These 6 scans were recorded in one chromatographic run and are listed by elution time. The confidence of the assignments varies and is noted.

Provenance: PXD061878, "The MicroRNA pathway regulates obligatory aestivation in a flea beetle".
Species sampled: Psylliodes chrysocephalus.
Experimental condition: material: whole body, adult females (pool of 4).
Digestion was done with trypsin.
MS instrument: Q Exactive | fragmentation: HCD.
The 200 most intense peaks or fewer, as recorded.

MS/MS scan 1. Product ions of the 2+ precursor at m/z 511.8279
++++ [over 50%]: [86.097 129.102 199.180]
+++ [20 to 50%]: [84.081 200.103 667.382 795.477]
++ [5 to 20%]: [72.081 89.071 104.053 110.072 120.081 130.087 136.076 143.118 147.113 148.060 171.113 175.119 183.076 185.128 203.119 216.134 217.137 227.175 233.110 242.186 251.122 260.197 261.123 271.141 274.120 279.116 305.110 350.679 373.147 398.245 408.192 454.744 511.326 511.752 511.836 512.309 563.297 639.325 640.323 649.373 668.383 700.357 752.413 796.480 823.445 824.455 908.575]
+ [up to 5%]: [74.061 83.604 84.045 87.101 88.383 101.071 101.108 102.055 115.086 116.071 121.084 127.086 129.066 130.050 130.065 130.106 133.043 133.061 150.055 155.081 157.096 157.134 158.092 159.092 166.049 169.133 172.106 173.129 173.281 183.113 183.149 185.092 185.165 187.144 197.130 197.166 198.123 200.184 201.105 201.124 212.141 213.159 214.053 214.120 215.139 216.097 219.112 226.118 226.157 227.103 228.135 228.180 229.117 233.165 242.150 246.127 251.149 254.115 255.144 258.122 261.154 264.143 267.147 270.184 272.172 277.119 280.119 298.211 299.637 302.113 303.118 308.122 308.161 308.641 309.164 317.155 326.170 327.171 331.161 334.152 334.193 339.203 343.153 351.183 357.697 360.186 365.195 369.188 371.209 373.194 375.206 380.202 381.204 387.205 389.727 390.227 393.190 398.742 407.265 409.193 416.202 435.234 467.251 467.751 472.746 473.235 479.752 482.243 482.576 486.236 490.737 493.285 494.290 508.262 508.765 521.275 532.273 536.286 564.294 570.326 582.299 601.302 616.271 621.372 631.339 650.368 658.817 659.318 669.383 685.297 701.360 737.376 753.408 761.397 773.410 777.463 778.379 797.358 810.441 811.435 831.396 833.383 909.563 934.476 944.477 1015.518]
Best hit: IIKPYFLK at M+1 (99%)
PTMs: none
Backbone bonds with an ion: 6 of 7
Fragment annotation:
147.113	y(1)+
260.197	y(2)+
407.265	y(3)+
570.326	y(4)+
667.382	y(5)+
334.193	y(5)++
795.477	y(6)+
398.245	y(6)++
227.175	b(2)+
129.102	y(1)-H2O+
130.087	y(1)-NH3+
242.186	y(2)-H2O+
389.727	y(6)-NH3++
199.180	a(2)+
511.326	parent++
408.192	internal PYF
521.275	internal PYFL
536.286	internal KPYF
84.081	immonium K-NH3
86.097	immonium L/I
101.108	immonium K
120.081	immonium F
136.076	immonium Y
87.101	immonium L/I isotope
121.084	immonium F isotope
200.184	a(2)+ isotope
228.180	b(2)+ isotope
390.227	y(6)-NH3++ isotope
409.193	internal PYF isotope
668.383	y(5)+ isotope
669.383	y(5)+ 2nd isotope
796.480	y(6)+ isotope

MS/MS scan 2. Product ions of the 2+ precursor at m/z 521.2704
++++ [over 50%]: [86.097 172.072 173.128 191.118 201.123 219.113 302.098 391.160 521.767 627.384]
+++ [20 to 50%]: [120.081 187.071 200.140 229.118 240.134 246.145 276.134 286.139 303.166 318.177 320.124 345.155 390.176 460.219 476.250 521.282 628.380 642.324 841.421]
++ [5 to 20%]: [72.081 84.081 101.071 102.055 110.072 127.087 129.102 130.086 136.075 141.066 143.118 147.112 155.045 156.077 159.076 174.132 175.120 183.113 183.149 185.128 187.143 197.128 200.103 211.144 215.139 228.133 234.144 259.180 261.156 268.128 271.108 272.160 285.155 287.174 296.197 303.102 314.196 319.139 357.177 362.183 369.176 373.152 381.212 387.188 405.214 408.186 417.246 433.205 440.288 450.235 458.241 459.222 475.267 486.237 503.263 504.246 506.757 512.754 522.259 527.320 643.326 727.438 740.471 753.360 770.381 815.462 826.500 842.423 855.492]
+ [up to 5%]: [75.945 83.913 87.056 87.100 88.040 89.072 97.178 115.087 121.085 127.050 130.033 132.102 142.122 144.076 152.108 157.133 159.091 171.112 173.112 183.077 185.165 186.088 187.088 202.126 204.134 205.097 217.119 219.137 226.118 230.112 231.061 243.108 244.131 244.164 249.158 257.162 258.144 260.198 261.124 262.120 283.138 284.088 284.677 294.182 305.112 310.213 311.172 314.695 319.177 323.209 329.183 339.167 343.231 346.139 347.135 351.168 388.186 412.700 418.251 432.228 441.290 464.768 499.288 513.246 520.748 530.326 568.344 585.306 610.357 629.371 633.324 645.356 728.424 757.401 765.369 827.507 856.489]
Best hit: SLAQGGFFSK (80%)
Fragment annotation:
147.112	y(1)+
234.144	y(2)+
381.212	y(3)+
585.306	y(5)+
642.324	y(6)+
770.381	y(7)+
841.421	y(8)+
201.123	b(2)+
272.160	b(3)+
129.102	y(1)-H2O+
130.086	y(1)-NH3+
217.119	y(2)-NH3+
753.360	y(7)-NH3+
412.700	y(8)-NH3++
183.113	b(2)-H2O+
173.128	a(2)+
244.164	a(3)+
512.754	parent-NH3++
84.081	immonium K-NH3
86.097	immonium L/I
101.071	immonium Q
120.081	immonium F
87.100	immonium L/I isotope
121.085	immonium F isotope
174.132	a(2)+ isotope
202.126	b(2)+ isotope
643.326	y(6)+ isotope
842.423	y(8)+ isotope

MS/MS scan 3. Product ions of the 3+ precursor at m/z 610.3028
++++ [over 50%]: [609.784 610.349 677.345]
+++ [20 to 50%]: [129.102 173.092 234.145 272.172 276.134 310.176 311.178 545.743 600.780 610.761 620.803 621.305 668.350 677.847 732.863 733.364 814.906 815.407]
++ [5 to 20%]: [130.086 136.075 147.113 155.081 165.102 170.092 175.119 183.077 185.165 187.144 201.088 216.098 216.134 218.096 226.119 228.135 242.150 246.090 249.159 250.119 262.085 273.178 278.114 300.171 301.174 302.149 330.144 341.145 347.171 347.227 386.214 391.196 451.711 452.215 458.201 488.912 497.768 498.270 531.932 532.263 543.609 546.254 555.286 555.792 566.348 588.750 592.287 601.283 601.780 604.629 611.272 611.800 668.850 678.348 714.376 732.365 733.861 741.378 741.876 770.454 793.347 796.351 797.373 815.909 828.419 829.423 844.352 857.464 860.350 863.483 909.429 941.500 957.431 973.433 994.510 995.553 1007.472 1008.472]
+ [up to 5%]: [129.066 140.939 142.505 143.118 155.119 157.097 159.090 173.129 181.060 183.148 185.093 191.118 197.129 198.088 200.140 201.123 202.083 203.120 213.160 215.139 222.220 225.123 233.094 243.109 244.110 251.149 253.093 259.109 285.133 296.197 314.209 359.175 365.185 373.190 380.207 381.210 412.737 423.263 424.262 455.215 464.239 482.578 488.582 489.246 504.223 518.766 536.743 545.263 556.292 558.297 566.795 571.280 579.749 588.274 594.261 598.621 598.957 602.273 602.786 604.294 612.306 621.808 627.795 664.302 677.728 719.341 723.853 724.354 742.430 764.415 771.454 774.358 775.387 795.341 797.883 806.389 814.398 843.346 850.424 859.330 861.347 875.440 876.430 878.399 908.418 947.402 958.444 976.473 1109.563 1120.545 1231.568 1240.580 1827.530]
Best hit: EAFQLMDHD(-h2o)KDGIISK (45%); EAFQLMDHDKD(-h2o)GIISK (40%)
Fragment annotation, taking the likeliest candidate:
147.113	y(1)+
234.145	y(2)+
347.227	y(3)+
857.464	y(8)+
497.768	y(9)++
1109.563	y(10)+
555.286	y(10)++
1240.580	y(11)+
620.803	y(11)++
677.345	y(12)++
741.378	y(13)++
814.906	y(14)++
543.609	y(14)+++
850.424	y(15)++
201.088	b(2)+
129.102	y(1)-H2O+
130.086	y(1)-NH3+
216.134	y(2)-H2O+
668.350	y(12)-H2O++
732.365	y(13)-H2O++
732.863	y(13)-NH3++
806.389	y(14)-NH3++
183.077	b(2)-H2O+
330.144	b(3)-H2O+
458.201	b(4)-H2O+
571.280	b(5)-H2O+
173.092	a(2)+
604.294	parent-H2O+++
604.629	parent-NH3+++
296.197	internal IIS-H2O
314.209	internal IIS
341.145	internal D(-h2o)KD
347.171	internal AFQ
373.190	internal QLM
498.270	y(9)++ isotope
555.792	y(10)++ isotope
556.292	y(10)++ 2nd isotope
621.305	y(11)++ isotope
621.808	y(11)++ 2nd isotope
668.850	y(12)-H2O++ isotope
677.847	y(12)++ isotope
678.348	y(12)++ 2nd isotope
733.364	y(13)-NH3++ isotope
733.861	y(13)-NH3++ 2nd isotope
741.876	y(13)++ isotope
815.407	y(14)++ isotope
815.909	y(14)++ 2nd isotope

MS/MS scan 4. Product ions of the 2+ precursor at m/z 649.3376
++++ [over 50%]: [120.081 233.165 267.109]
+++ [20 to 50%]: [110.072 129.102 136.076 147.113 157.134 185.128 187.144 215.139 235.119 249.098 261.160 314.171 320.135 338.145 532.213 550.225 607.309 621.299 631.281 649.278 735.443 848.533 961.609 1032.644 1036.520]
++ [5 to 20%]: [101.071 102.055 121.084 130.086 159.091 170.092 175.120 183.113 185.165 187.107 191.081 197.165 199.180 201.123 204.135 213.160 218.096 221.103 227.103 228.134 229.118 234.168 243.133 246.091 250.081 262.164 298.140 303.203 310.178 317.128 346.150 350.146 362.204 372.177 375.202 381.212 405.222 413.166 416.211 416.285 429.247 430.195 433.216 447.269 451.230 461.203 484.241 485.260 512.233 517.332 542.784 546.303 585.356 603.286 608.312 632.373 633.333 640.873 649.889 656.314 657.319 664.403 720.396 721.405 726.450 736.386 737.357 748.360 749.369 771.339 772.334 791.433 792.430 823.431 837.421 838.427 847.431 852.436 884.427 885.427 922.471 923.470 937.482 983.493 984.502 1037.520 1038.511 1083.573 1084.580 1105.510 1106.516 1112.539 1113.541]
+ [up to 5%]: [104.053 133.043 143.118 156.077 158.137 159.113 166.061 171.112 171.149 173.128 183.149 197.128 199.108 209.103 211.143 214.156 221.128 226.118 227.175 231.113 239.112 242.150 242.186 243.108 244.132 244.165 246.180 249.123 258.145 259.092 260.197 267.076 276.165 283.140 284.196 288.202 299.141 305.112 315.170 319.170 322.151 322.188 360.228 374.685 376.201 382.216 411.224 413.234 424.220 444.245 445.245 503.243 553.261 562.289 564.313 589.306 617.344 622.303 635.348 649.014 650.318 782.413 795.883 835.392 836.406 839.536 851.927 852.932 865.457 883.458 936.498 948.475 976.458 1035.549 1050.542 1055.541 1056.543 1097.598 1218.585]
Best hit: FINMALPEAYK at M+1 (99%)
PTMs: none
Backbone bonds with an ion: 8 of 10
Fragment annotation:
147.113	y(1)+
310.178	y(2)+
381.212	y(3)+
607.309	y(5)+
720.396	y(6)+
791.433	y(7)+
922.471	y(8)+
1036.520	y(9)+
261.160	b(2)+
375.202	b(3)+
129.102	y(1)-H2O+
130.086	y(1)-NH3+
589.306	y(5)-H2O+
233.165	a(2)+
298.140	internal PEA
317.128	internal NMA
411.224	internal ALPE
461.203	internal PEAY
102.055	immonium E
104.053	immonium M
120.081	immonium F
136.076	immonium Y
121.084	immonium F isotope
234.168	a(2)+ isotope
262.164	b(2)+ isotope
299.141	internal PEA isotope
382.216	y(3)+ isotope
608.312	y(5)+ isotope
721.405	y(6)+ isotope
792.430	y(7)+ isotope
923.470	y(8)+ isotope
1037.520	y(9)+ isotope

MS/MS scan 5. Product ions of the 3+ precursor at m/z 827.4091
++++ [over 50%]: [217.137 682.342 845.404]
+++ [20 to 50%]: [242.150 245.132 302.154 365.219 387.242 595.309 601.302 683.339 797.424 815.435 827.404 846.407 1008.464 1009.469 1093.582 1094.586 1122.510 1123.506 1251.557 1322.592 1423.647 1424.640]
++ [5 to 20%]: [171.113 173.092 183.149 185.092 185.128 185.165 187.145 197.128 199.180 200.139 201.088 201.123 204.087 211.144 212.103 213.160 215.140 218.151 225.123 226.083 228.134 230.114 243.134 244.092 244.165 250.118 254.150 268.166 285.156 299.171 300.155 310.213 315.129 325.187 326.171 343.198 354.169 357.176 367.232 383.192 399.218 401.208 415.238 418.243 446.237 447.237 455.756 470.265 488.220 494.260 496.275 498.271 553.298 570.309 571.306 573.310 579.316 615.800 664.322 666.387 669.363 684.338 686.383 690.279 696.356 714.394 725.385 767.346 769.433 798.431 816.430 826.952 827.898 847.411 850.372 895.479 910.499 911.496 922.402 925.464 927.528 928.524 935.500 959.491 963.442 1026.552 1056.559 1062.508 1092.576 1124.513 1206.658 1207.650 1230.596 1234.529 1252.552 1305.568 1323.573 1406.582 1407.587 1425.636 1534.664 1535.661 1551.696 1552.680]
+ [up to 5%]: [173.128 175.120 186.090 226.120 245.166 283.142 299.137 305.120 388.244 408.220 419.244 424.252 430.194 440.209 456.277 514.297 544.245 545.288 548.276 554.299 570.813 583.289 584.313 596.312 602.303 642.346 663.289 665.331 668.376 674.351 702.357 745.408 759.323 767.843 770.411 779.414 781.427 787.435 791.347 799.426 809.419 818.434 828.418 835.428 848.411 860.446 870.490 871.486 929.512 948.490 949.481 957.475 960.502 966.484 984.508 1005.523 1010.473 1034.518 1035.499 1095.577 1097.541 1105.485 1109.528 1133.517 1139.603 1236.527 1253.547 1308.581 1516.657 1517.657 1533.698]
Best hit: IMGIGELTIQTAENYYSTEFAK at M+1 (99%)
PTMs: none
Backbone bonds with an ion: 18 of 21
Fragment annotation:
218.151	y(2)+
365.219	y(3)+
494.260	y(4)+
595.309	y(5)+
682.342	y(6)+
845.404	y(7)+
1008.464	y(8)+
1122.510	y(9)+
1251.557	y(10)+
1322.592	y(11)+
1423.647	y(12)+
1551.696	y(13)+
245.132	b(2)+
302.154	b(3)+
415.238	b(4)+
601.302	b(6)+
714.394	b(7)+
815.435	b(8)+
928.524	b(9)+
200.139	y(2)-H2O+
201.123	y(2)-NH3+
1105.485	y(9)-NH3+
1234.529	y(10)-NH3+
1305.568	y(11)-NH3+
1533.698	y(13)-H2O+
1534.664	y(13)-NH3+
767.346	y(13)-H2O++
1109.528	y(20)-NH3++
583.289	b(6)-H2O+
797.424	b(8)-H2O+
910.499	b(9)-H2O+
1139.603	b(11)-H2O+
217.137	a(2)+
387.242	a(4)+
573.310	a(6)+
787.435	a(8)+
171.113	internal GI
173.092	internal TA
187.145	internal LT-CO
197.128	internal LT-H2O
201.088	internal AE
212.103	internal QT-H2O
215.140	internal LT
225.123	internal EL-H2O
226.083	internal EN-H2O
228.134	internal GIG
230.114	internal QT
242.150	internal IQ
243.134	internal EL
244.092	internal EN
300.155	internal IGE
315.129	internal AEN
325.187	internal TIQ-H2O
343.198	internal TIQ
357.176	internal GIGE
430.194	internal QTAE
388.244	a(4)+ isotope
596.312	y(5)+ isotope
602.303	b(6)+ isotope
683.339	y(6)+ isotope
684.338	y(6)+ 2nd isotope
767.843	y(13)-H2O++ isotope
798.431	b(8)-H2O+ isotope
846.407	y(7)+ isotope
847.411	y(7)+ 2nd isotope
848.411	y(7)+ 3rd isotope
911.496	b(9)-H2O+ isotope
1009.469	y(8)+ isotope
1010.473	y(8)+ 2nd isotope
1123.506	y(9)+ isotope
1124.513	y(9)+ 2nd isotope
1252.552	y(10)+ isotope
1253.547	y(10)+ 2nd isotope
1424.640	y(12)+ isotope
1425.636	y(12)+ 2nd isotope
1535.661	y(13)-NH3+ isotope

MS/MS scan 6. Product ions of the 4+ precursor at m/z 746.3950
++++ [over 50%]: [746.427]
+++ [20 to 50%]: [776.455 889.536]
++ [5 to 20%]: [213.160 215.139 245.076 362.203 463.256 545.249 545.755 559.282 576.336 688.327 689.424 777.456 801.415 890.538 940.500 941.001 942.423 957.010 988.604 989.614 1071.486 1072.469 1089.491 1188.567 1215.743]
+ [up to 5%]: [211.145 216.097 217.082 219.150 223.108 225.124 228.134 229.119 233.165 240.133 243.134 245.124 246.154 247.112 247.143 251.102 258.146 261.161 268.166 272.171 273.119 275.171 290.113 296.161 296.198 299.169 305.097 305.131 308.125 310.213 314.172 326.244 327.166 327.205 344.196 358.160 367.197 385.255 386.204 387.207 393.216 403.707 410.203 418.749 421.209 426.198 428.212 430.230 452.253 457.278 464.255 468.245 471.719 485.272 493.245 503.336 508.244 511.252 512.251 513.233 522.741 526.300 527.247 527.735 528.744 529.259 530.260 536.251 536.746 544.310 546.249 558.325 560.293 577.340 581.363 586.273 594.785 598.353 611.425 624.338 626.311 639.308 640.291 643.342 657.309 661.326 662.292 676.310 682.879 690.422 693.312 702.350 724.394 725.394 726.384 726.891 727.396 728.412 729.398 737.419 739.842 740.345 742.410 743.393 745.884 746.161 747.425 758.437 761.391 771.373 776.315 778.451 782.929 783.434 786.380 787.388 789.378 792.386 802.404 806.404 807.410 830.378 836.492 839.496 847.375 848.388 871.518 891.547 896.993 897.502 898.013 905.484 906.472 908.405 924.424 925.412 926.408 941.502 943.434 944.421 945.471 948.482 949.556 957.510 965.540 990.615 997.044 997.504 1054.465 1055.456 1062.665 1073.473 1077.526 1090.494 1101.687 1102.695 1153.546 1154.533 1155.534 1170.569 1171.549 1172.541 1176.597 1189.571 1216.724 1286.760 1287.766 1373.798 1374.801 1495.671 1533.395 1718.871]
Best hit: ELANTQNGNFVYSGLSANLVLSLLTSGAK at M+1 (99%)
PTMs: none
Backbone bonds with an ion: 22 of 28
Fragment annotation:
275.171	y(3)+
362.203	y(4)+
463.256	y(5)+
576.336	y(6)+
689.424	y(7)+
776.455	y(8)+
889.536	y(9)+
988.604	y(10)+
1101.687	y(11)+
1215.743	y(12)+
1286.760	y(13)+
1373.798	y(14)+
243.134	b(2)+
314.172	b(3)+
428.212	b(4)+
529.259	b(5)+
657.309	b(6)+
771.373	b(7)+
942.423	b(9)+
1089.491	b(10)+
1188.567	b(11)+
1495.671	b(14)+
258.146	y(3)-NH3+
344.196	y(4)-H2O+
558.325	y(6)-H2O+
758.437	y(8)-H2O+
871.518	y(9)-H2O+
225.124	b(2)-H2O+
296.161	b(3)-H2O+
410.203	b(4)-H2O+
511.252	b(5)-H2O+
639.308	b(6)-H2O+
640.291	b(6)-NH3+
924.424	b(9)-H2O+
925.412	b(9)-NH3+
1071.486	b(10)-H2O+
1072.469	b(10)-NH3+
1170.569	b(11)-H2O+
1171.549	b(11)-NH3+
215.139	a(2)+
213.160	internal LV
216.097	internal NT
219.150	internal FV-CO
223.108	internal YS-CO
228.134	internal NL
247.143	internal FV
251.102	internal YS
273.119	internal SAN
290.113	internal YSG-H2O
299.169	internal LAN
308.125	internal YSG
326.244	internal LVL
327.205	internal NLV
386.204	internal LSAN
421.209	internal YSGL
387.207	internal LSAN isotope
464.255	y(5)+ isotope
512.251	b(5)-H2O+ isotope
530.260	b(5)+ isotope
577.340	y(6)+ isotope
690.422	y(7)+ isotope
777.456	y(8)+ isotope
890.538	y(9)+ isotope
891.547	y(9)+ 2nd isotope
926.408	b(9)-NH3+ isotope
943.434	b(9)+ isotope
989.614	y(10)+ isotope
990.615	y(10)+ 2nd isotope
1073.473	b(10)-NH3+ isotope
1090.494	b(10)+ isotope
1102.695	y(11)+ isotope
1189.571	b(11)+ isotope
1287.766	y(13)+ isotope
1374.801	y(14)+ isotope